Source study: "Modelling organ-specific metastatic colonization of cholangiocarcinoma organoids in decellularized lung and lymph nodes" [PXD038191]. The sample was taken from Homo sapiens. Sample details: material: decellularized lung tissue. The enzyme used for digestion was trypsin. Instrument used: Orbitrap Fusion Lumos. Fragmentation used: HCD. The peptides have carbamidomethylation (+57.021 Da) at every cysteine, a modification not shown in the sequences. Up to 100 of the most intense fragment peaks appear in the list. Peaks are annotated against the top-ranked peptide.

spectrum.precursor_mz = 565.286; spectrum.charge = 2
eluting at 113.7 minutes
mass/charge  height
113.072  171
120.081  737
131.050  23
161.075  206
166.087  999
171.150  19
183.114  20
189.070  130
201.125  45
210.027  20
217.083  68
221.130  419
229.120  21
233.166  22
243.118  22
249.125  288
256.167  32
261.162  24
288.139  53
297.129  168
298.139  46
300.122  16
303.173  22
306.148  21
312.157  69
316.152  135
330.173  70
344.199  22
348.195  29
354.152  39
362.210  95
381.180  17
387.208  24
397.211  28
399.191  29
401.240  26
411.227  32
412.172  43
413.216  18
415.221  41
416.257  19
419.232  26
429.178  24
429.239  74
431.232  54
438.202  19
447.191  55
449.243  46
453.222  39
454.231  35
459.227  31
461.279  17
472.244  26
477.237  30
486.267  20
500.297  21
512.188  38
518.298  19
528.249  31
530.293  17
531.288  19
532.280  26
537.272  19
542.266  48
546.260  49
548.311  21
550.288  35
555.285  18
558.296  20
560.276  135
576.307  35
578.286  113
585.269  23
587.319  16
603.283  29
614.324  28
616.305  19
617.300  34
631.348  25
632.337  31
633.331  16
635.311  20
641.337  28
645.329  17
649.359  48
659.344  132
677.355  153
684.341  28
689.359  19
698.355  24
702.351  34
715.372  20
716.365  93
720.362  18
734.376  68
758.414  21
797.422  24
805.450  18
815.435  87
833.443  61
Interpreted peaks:
120.081 imm(F)
161.075 GM-CO internal
166.087 y1+
183.114 LS-H2O internal
189.070 GM internal
201.125 LS internal
217.083 SE internal
221.130 a2+
229.120 EV internal
233.166 FL-CO internal
249.125 b2+
256.167 VVG internal
261.162 FL internal
288.139 VGM internal
297.129 y2+
298.139 SEV-H2O internal
316.152 SEV internal
344.199 b3-H2O+
348.195 FLS internal
354.152 y3+
362.210 b3+
387.208 VVGM internal
415.221 SEVV internal
429.239 LSEV internal
431.232 b4-H2O+
449.243 b4+
453.222 y4+
477.237 FLSE internal
550.288 a5+
560.276 b5-H2O+
578.286 b5+
649.359 a6+
659.344 b6-H2O+
677.355 b6+
758.414 b7-H2O+
805.450 a8+
815.435 b8-H2O+
833.443 b8+
Sequence: TFLSEVVGMF (firm, 99%)
Modifications: none | Molecular formula: C53H80N10O15S | Calculated monoisotopic mass: 1128.5525 Da | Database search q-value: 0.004 | Protein match: Collagen alpha-6(VI) chain (COL6A6, A6NMZ7) | Peptide ends: one end was not made by the enzyme